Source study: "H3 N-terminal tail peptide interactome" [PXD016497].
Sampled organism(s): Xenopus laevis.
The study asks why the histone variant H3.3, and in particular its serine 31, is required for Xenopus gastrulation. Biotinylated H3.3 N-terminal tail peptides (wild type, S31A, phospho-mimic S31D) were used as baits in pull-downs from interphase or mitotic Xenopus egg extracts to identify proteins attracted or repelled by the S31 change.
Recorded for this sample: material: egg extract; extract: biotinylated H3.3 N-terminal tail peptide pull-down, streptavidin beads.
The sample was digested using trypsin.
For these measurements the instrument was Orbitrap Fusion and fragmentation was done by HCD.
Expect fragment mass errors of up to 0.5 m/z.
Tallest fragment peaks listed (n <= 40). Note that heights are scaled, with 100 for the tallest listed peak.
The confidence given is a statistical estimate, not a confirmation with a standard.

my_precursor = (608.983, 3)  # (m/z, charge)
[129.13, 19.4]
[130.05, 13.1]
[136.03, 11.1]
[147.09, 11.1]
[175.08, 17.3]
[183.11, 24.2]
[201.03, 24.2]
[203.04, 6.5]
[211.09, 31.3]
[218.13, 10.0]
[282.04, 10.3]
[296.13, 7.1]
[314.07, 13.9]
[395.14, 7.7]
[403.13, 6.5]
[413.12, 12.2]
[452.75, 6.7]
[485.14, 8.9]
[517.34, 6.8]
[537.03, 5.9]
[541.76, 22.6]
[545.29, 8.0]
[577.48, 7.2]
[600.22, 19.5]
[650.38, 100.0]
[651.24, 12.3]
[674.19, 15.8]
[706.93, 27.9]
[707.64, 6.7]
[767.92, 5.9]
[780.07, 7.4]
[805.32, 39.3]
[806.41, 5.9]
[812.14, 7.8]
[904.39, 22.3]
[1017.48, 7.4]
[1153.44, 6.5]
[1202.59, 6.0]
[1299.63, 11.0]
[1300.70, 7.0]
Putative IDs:
* DSPLLPEEEEQRAIAK (90%)
PTMs: none
Calculated mass: 1823.9265 Da
Intensity explained: 52%
Bond coverage: 6 of 15
Measured neutral mass: 1823.927 Da
Order taken from the database: D1-S2, P3-L4, E7-I14
Fragment ions:
147.09 y1
218.13 y2
1202.59 y10
1299.63 y11
650.38 y11++
706.93 y12++
812.14 y14++
541.76 y14+++
203.04 b2
413.12 b4
129.13 y1-H2O
201.03 y2-NH3
314.07 y3-NH3
282.04 b3-H2O
395.14 b4-H2O
175.08 a2
1300.70 y11 13C